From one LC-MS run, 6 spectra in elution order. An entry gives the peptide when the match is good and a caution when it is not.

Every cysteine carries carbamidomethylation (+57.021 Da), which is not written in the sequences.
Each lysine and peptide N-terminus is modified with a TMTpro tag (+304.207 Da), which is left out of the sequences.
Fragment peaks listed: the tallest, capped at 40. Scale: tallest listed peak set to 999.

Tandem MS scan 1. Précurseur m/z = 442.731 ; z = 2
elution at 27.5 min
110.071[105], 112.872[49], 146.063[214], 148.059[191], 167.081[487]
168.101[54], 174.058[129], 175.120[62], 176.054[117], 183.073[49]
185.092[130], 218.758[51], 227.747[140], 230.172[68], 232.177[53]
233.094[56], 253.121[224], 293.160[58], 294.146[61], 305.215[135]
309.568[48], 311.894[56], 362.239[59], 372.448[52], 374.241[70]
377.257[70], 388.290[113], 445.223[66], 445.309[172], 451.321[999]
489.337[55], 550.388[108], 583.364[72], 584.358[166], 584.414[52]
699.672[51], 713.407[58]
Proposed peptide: no reliable match

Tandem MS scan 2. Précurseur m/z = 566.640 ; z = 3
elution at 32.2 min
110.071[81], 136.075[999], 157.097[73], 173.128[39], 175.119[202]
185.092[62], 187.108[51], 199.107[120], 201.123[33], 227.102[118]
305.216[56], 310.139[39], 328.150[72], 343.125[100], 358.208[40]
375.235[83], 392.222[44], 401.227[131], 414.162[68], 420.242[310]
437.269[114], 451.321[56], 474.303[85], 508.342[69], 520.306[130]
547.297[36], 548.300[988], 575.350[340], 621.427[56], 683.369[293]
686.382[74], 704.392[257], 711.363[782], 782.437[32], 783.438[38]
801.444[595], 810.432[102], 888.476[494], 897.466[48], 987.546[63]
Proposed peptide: unidentified

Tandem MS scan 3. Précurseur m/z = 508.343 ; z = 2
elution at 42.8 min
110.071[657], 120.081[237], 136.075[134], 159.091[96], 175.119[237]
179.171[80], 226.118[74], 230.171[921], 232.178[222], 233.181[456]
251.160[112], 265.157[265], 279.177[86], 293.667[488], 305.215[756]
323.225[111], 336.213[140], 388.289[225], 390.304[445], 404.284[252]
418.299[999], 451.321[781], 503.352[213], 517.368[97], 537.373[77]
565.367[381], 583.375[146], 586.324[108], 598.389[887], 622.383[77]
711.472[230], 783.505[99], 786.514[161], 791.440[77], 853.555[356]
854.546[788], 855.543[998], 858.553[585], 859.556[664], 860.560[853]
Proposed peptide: unknown

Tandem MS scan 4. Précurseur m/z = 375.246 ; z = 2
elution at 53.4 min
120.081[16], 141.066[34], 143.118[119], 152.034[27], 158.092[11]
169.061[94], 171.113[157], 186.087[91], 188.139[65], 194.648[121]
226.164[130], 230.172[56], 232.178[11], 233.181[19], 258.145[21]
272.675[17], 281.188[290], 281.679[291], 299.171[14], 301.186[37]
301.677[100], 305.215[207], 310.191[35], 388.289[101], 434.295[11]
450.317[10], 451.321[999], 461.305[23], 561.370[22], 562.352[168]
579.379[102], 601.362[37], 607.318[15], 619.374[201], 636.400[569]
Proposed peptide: no peptide assigned

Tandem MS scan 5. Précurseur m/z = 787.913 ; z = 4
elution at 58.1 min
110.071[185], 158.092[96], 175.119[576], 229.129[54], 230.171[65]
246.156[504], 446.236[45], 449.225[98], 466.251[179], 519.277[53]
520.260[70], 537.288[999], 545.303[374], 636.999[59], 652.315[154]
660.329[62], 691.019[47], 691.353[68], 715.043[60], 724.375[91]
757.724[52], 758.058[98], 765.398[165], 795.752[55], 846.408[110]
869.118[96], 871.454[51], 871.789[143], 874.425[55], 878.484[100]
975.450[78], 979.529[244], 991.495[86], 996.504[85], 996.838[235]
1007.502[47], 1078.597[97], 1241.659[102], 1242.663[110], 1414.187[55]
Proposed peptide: none found

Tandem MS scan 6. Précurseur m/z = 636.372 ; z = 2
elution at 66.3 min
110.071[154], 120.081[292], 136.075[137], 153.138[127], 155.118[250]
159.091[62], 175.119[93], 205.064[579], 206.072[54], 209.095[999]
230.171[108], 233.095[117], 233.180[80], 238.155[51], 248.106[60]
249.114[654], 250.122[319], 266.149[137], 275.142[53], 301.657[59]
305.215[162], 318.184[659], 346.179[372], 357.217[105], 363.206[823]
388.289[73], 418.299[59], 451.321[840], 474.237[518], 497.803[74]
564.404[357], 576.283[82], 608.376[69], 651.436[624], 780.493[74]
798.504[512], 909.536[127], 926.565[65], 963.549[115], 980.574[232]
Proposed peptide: no confident match

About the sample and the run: The sample analysed here came from Homo sapiens. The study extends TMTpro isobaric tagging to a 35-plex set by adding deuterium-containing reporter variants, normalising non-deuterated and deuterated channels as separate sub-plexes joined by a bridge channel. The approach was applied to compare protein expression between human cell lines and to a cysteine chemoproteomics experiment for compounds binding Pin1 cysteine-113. The sample: material: cells. Proteins were cut into peptides with trypsin. Note that fragmentation was by HCD.